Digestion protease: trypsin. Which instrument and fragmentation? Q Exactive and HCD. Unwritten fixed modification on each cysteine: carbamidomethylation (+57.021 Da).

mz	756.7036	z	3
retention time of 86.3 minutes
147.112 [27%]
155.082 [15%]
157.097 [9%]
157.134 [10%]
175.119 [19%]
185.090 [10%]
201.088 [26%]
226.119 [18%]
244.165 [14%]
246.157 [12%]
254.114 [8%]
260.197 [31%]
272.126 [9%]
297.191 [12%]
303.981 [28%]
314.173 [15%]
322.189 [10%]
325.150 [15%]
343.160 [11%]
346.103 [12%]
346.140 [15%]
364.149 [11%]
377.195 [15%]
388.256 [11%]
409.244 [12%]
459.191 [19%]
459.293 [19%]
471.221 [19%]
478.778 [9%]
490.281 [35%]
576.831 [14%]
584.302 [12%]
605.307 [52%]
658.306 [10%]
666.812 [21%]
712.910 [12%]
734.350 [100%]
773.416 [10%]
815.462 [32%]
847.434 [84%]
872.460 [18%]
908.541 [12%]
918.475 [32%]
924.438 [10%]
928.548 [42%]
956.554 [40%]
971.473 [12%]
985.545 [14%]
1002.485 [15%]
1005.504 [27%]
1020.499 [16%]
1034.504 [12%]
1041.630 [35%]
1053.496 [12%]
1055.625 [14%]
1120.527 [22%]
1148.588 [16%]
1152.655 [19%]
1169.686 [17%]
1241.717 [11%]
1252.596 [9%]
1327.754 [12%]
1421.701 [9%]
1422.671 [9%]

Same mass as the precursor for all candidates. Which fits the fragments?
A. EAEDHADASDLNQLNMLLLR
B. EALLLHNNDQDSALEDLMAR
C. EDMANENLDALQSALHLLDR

B, which is EALLLHNNDQDSALEDLMAR. Matched b and y fragment ions: 3 for A, 15 for B and 1 for C.

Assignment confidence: 99%
Labelled peaks: {"y_6": 734.35, "y_7": 847.43, "y_5": 605.31, "y_4": 490.28, "y_8": 918.48, "y_9": 1005.50, "b_2": 201.09, "y_10": 1120.53, "b_12-H2O(2+)": 666.81, "y_1": 175.12, "b_10": 1148.59, "b_9": 1020.50, "y_3": 377.20, "b_9-H2O": 1002.49, "b_3": 314.17, "b_4-H2O": 409.24, "y_18(2+)": 1034.50, "y_2": 246.16, "b_7-H2O": 773.42}
Probably co-isolated: SPSAQLLEQVAQLK, 2+, precursor 756.43. Ions: y_1 147.11, y_2 260.20, b_3 272.13, b_4 343.16, y_3 388.26, y_4 459.29, b_5 471.22, b_6 584.30, y_7 815.46, y_8 928.55, y_9 1041.63, y_10 1169.69, y_12 1327.75